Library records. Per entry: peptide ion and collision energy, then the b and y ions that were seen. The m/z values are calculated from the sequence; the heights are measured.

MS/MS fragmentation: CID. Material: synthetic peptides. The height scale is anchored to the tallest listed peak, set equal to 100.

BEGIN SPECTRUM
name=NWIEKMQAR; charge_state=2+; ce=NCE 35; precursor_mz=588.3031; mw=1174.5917
|m/z (Th)|Intensity [%]|assignment|
|:-:|:-:|:-:|
|175.119|4|y1|
|246.156|4|y2|
|301.130|33|b2|
|317.179|2|y5(2+)|
|374.215|15|y3|
|414.214|37|b3|
|438.242|17|y7(2+)|
|465.729|2|b7(2+)|
|505.255|44|y4|
|531.282|39|y8(2+)|
|543.256|17|b4|
|633.350|39|y5|
|671.351|2|b5|
|762.393|100|y6|
|802.392|6|b6|
|875.477|93|y7|
|930.450|6|b7|
|1001.487|4|b8|
END SPECTRUM

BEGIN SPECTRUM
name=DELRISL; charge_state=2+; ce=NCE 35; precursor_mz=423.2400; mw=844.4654
|m/z (Th)|Intensity [%]|assignment|
|:-:|:-:|:-:|
|132.102|10|y1|
|219.134|22|y2|
|245.077|64|b2|
|257.635|1|b4(2+)|
|314.177|2|b5(2+)|
|332.218|14|y3|
|358.161|37|b3|
|365.727|4|y6(2+)|
|488.319|33|y4|
|514.262|19|b4|
|601.403|100|y5|
|627.346|30|b5|
|714.378|41|b6|
END SPECTRUM

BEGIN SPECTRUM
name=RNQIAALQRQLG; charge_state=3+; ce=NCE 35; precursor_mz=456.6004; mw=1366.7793
|m/z (Th)|Intensity [%]|assignment|
|:-:|:-:|:-:|
|189.123|7|y2|
|256.651|5|b4(2+)|
|292.169|16|b5(2+)|
|301.174|5|y5(2+)|
|317.182|3|y3|
|327.688|16|b6(2+)|
|357.716|14|y6(2+)|
|384.230|49|b7(2+)|
|393.235|8|y7(2+)|
|399.210|7|b3|
|428.754|4|y8(2+)|
|448.259|18|b8(2+)|
|473.283|18|y4|
|512.294|8|b4|
|526.310|19|b9(2+)|
|583.331|15|b5|
|590.339|100|b10(2+)|
|601.342|42|y5|
|646.881|9|b11(2+)|
|654.368|24|b6|
|714.426|8|y6|
|767.452|3|b7|
|785.463|7|y7|
|856.500|1|y8|
END SPECTRUM

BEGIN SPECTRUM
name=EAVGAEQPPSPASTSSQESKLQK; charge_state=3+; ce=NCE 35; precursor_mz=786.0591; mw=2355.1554
|m/z (Th)|Intensity [%]|assignment|
|:-:|:-:|:-:|
|357.177|1|b4|
|428.214|1|b5|
|557.257|3|b6|
|685.315|10|b7|
|695.862|2|y13(2+)|
|732.425|1|y6|
|836.431|100|y16(2+)|
|900.460|11|y17(2+)|
|947.516|2|y8|
|964.982|18|y18(2+)|
|966.453|4|b10|
|1000.500|5|y19(2+)|
|1029.011|16|y20(2+)|
END SPECTRUM

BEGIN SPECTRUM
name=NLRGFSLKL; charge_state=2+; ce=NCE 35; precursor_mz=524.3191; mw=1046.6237
|m/z (Th)|Intensity [%]|assignment|
|:-:|:-:|:-:|
|260.197|10|y2|
|373.281|2|y3|
|384.235|3|b3|
|410.756|1|y7(2+)|
|441.257|2|b4|
|458.772|9|b8(2+)|
|460.313|2|y4|
|588.325|8|b5|
|664.403|1|y6|
|675.357|11|b6|
|788.441|100|b7|
|820.504|2|y7|
|916.536|4|b8|
END SPECTRUM

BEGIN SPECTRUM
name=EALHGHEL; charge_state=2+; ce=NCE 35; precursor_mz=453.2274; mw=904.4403
|m/z (Th)|Intensity [%]|assignment|
|:-:|:-:|:-:|
|132.102|1|y1|
|201.087|11|b2|
|261.145|5|y2|
|296.646|13|y5(2+)|
|314.171|8|b3|
|323.159|2|b6(2+)|
|353.188|18|y6(2+)|
|387.680|100|b7(2+)|
|388.706|17|y7(2+)|
|398.203|5|y3|
|508.251|1|b5|
|592.284|26|y5|
|645.310|18|b6|
|705.368|9|y6|
|774.353|7|b7|
|776.405|2|y7|
END SPECTRUM

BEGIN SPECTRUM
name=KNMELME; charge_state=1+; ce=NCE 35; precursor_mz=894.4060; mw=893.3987
|m/z (Th)|Intensity [%]|assignment|
|:-:|:-:|:-:|
|374.186|14|b3|
|392.185|4|y3|
|503.228|12|b4|
|521.228|2|y4|
|616.312|49|b5|
|652.268|6|y5|
|747.353|100|b6|
|766.311|6|y6|
END SPECTRUM